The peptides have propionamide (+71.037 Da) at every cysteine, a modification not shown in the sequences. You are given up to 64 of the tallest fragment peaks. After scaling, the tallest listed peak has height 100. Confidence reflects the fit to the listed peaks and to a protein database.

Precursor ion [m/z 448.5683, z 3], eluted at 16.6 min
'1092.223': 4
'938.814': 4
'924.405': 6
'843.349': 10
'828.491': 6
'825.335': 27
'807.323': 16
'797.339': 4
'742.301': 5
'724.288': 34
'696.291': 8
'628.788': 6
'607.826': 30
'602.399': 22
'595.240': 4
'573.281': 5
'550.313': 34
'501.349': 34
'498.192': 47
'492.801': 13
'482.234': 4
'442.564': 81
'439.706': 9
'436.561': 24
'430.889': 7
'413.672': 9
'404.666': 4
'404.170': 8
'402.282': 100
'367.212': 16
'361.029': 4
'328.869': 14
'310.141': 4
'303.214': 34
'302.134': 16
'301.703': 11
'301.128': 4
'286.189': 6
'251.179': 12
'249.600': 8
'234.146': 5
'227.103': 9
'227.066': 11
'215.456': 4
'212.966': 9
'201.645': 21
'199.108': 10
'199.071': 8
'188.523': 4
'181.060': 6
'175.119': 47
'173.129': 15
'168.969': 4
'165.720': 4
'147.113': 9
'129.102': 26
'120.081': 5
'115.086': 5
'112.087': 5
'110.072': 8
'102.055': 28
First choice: EDDRPETVVKR
Assignment confidence: firm
Mods: none | Elemental formula: C55H94N18O21 | Explained intensity: 73% | Bonds covered: 9 of 10 | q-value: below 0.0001 | Protein: GTP:AMP phosphotransferase AK3, mitochondrial (AK3, P08760) | Location: 162-172 | Organism: Bos taurus
What each peak is:
| m/z | ion |
|---|---|
| 175.119 | y1 |
| 303.214 | y2 |
| 402.282 | y3 |
| 201.645 | y3^2 |
| 501.349 | y4 |
| 251.179 | y4^2 |
| 602.399 | y5 |
| 301.703 | y5^2 |
| 828.491 | y7 |
| 492.801 | y8^2 |
| 328.869 | y8^3 |
| 550.313 | y9^2 |
| 367.212 | y9^3 |
| 607.826 | y10^2 |
| 742.301 | b6 |
| 843.349 | b7 |
| 286.189 | y2-NH3 |
| 227.066 | b2-H2O |
| 498.192 | b4-H2O |
| 249.600 | b4-H2O^2 |
| 724.288 | b6-H2O |
| 825.335 | b7-H2O |
| 924.405 | b8-H2O |
| 102.055 | a1 |
| 442.564 | prec-H2O^3 |
| 199.108 | PE-CO internal |
| 227.103 | PE internal |
| 112.087 | imm R-NH3 |

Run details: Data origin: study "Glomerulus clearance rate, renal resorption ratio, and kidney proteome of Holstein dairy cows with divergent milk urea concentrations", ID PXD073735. Origin (species): Bos taurus. The proteins underwent trypsin digestion. Instrument: Q Exactive HF.